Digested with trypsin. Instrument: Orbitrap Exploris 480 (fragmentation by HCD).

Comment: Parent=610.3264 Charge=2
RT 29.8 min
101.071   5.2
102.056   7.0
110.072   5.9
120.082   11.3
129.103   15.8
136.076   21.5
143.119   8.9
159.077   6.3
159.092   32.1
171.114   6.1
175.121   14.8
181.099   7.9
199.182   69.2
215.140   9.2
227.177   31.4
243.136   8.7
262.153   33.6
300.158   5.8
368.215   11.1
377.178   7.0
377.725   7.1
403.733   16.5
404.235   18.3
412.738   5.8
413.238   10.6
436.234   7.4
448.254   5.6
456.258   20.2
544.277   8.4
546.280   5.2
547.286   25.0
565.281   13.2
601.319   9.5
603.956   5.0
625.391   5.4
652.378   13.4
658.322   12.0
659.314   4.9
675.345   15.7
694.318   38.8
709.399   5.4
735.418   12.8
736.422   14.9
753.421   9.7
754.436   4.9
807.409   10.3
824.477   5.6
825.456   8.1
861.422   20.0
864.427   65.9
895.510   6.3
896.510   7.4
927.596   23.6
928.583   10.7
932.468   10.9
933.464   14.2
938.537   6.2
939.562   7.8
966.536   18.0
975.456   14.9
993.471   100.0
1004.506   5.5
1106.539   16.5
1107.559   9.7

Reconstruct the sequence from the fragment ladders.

For precursor m/z 610.3264 and charge 2+: neutral mass 1218.638 Da.

y fragments, read from the C-terminus, starting with one water and one proton (19.018):
y1 175.121: +156.103 = R
y3 436.234: +261.113 = a gap that may be F + N (this step gives no order)
y4 565.281: +129.047 = E
y5 694.318: +129.037 = E
y6 807.409: +113.091 = L/I
y7 864.427: +57.018 = G
y8 993.471: +129.044 = E
y9 1106.539: +113.068 = L/I
Taking the last y ion from MH+ leaves 113.11 = L/I

The b ladder begins at 1.007 (a proton) and is read from the N-terminus:
b2 227.177: +226.170 = a gap consistent with L/I + L/I
b(n) 413.238: +186.061 = a gap that may be W, or A + D, or E + G (this step gives no order)

These singly charged ions give only part of the sequence: LLEGLEE<gap 261.113>R. Mass does not tell L from I, so L stands for either.

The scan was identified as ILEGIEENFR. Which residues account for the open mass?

The gap of 261.113 is NF, calculated 261.111.
The whole peptide comes to 1218.624 Da, against 1218.638 measured.

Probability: 99%
Identified fragments: 993.471 y8, 199.182 a2, 864.427 y7, 694.318 y5, 227.177 b2, 1106.539 y9, 975.456 y8-H2O, 175.121 y1, 565.281 y4, 120.082 immonium F, 413.238 b4, 807.409 y6, 601.319 p-H2O++, 215.140 internal-LE-CO, 143.119 internal-GI-CO, 243.136 internal-LE, 436.234 y3, 102.056 immonium E, 171.114 internal-GI, 300.158 internal-LEG